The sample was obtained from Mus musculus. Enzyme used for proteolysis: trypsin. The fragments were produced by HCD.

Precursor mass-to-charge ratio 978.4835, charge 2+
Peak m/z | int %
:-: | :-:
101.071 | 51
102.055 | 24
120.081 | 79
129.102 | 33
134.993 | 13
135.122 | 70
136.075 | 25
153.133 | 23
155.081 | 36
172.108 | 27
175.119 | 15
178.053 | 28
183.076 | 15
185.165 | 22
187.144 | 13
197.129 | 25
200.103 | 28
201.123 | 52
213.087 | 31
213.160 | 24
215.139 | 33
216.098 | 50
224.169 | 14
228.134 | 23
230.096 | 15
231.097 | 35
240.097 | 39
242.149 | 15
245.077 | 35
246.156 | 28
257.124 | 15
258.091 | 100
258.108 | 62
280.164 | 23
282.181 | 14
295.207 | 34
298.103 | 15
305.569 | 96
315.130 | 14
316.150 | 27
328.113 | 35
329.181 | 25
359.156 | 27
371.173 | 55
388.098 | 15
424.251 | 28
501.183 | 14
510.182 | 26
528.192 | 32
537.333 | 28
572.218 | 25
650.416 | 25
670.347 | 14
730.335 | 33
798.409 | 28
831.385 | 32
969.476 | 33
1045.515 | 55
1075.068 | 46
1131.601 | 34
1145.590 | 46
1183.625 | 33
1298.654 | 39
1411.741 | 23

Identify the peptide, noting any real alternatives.
QADETLDFEEQILEAAK[Label:13C(6)]
Estimated probability: 0.99
Could also be: n/a

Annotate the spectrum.
y1 +K[Label:13C(6)] (153.133) | y2 +A (224.169) | y3 +A (295.207) | y4 +E (424.251) | y5 +L (537.333) | y6 +I (650.416) | y10 (1183.625) | y11 +D (1298.654) | y12 +L (1411.741) | b2 +QA (200.103) | b3 +D (315.130) | y1-H2O (135.122) | b2-NH3 (183.076) | b3-NH3 (298.103) | b5-NH3 (528.192) | a1 (101.071) | a2 (172.108) | precursor-H2O^2+ (969.476) | imm E (102.055) | imm F (120.081)

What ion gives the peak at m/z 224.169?
The peak at m/z 224.169 comes from y2, that is, the last 2 residues (AK), charge 1+.

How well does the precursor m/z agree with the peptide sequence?
Calculated m/z 978.4806 implies an error of +2.9 ppm.